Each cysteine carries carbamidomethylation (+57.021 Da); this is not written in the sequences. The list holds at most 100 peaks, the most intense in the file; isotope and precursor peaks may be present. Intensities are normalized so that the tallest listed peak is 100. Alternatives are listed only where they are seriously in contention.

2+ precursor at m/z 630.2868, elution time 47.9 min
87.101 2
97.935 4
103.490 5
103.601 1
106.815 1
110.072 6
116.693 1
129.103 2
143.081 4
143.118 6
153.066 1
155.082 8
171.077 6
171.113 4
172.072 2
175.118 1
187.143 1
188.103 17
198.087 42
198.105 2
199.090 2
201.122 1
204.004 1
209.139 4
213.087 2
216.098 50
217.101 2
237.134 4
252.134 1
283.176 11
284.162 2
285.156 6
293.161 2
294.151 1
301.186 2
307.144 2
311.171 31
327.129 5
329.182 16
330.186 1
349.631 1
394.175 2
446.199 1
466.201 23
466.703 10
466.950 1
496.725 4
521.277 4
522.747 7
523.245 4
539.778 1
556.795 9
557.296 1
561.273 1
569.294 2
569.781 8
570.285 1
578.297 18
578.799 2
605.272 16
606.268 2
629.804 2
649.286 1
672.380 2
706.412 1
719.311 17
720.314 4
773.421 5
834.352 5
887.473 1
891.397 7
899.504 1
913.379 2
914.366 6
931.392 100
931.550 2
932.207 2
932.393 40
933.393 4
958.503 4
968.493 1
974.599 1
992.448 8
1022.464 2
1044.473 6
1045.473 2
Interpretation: NTIPDNPNSCK (confidence 0.99)
Mods: only the fixed ones; Molecular formula: C50H82N16O20S; Calculated monoisotopic mass: 1258.5612 Da; Precursor error: -1.7 ppm; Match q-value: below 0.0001; Protein: Protein DD3-3 (NEMVEDRAFT_v1g100529, A7S197); Measured neutral mass: 1258.559 Da; Order not shown by the fragments: N1-T2, P4-D5, P7-N8, C10-K11
Assignments: y2 at 307.144, y3 at 394.175, y5 at 605.272, y6 at 719.311, y8 at 931.392, y8 2+ at 466.201, y9 at 1044.473, y9 2+ at 522.747, b2 at 216.098, b3 at 329.182, y1-H2O at 129.103, y8-H2O at 913.379, y8-NH3 at 914.366, b2-H2O at 198.087, b3-H2O at 311.171, a2 at 188.103, a3 at 301.186, PD internal at 213.087, PDN internal at 327.129, b2-H2O M+1 at 199.090, b2 M+1 at 217.101, b3 M+1 at 330.186, y8 2+ M+1 at 466.703, y9 2+ M+1 at 523.245, y6 M+1 at 720.314, y8 M+1 at 932.393, y8 M+2 at 933.393, y9 M+1 at 1045.473

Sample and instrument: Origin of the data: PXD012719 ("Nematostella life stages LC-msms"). Sample organism: Nematostella vectensis. Digest: trypsin. Setup: Q Exactive, HCD.